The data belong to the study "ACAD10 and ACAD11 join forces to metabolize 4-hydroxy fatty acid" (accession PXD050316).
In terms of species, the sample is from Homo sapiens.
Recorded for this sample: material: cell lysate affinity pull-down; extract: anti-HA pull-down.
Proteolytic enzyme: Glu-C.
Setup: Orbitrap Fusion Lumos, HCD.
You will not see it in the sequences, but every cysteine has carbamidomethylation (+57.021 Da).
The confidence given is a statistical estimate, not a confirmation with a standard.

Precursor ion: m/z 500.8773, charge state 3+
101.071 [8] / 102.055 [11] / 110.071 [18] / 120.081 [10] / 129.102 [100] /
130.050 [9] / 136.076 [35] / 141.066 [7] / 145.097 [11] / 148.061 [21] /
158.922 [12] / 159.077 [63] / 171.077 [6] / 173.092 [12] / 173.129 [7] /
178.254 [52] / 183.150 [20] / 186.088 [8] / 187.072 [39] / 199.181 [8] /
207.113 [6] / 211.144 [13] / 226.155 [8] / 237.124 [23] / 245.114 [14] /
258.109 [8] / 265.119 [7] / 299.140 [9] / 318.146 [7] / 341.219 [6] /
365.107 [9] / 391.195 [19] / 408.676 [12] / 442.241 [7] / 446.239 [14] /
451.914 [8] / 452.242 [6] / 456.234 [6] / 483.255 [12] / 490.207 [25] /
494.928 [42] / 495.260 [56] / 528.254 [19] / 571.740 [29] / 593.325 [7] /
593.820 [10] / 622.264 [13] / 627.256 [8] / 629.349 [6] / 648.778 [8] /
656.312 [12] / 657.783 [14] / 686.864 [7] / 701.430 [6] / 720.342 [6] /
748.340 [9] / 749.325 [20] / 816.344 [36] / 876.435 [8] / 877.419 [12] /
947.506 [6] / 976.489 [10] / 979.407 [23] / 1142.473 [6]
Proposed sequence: DAATYYCQHSRE
Estimated confidence: high, 99%
Mods: only the fixed ones
Precursor error: +0.1 ppm
Explained intensity: 41%
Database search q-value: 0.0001
Observed mass: 1499.610 Da
Residues whose order the peaks leave open: D1-A2, S10-R11
Identified fragments:
y1+: 148.061
y3+: 391.195
y4+: 528.254
y5+: 656.312
y6+: 816.344
y6++: 408.676
y7+: 979.407
y7++: 490.207
y8+: 1142.473
y8++: 571.740
y9++: 622.264
y10++: 657.783
b2+: 187.072
b3+: 258.109
y1-H2O+: 130.050
y10-H2O++: 648.778
a2+: 159.077
imm. Q: 101.071
imm. E: 102.055
imm. H: 110.071
imm. Y: 136.076